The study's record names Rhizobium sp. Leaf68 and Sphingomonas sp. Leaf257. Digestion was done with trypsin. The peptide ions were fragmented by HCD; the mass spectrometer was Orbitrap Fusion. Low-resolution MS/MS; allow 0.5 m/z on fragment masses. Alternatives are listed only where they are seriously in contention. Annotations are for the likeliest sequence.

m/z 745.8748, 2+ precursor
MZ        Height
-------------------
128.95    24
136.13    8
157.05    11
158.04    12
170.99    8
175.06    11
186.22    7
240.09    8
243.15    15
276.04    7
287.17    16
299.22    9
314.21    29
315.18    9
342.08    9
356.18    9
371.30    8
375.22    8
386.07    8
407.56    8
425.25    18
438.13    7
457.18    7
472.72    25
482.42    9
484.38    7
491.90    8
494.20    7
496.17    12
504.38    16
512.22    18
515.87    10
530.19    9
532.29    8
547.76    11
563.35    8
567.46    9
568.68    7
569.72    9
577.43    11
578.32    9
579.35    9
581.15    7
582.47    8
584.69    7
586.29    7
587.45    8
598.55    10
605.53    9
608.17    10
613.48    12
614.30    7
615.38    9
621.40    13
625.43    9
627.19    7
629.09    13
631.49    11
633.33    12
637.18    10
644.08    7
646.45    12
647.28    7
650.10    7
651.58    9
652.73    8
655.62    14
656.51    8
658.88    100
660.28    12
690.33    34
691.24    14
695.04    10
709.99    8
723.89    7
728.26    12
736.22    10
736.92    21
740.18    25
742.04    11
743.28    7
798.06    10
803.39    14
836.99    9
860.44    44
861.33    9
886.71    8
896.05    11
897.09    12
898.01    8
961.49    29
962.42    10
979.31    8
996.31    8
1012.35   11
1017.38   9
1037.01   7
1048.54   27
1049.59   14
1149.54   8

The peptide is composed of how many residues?
Length: 16 residues.

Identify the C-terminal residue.
Arginine (R).

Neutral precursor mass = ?
Using (m/z − 1.00728) × 2, the mass is 1489.735 Da.

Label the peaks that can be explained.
{"y1": 175.06, "y2": 276.04, "y3": 375.22, "y4": 504.38, "y5": 633.33, "y6": 690.33, "y7": 803.39, "y8": 860.44, "y9": 961.49, "y10": 1048.54, "y11": 1149.54, "b2": 157.05, "b5": 342.08, "b7": 530.19, "y14-H2O 2+": 658.88, "b6-H2O": 425.25, "b7-H2O": 512.22, "a3": 186.22, "a4": 243.15, "a5": 314.21, "p-H2O 2+": 736.92, "y6 isotope": 691.24, "y8 isotope": 861.33, "y9 isotope": 962.42, "y10 isotope": 1049.59}

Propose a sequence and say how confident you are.
1) GVGGATSTGLGEEVTR (0.99)

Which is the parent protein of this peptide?
N(4)-(Beta-N-acetylglucosaminyl)-L-asparaginase (N4G62_11080, A0ABU5LRN9, Sphingomonas sanguinis), residues 253 to 268; the same sequence is also encoded elsewhere (other genes: 2).

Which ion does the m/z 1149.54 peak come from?
The peak at m/z 1149.54 is assigned to y11, which represents the last 11 residues (TSTGLGEEVTR), charge 1+.

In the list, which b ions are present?
b2, b5 and b7.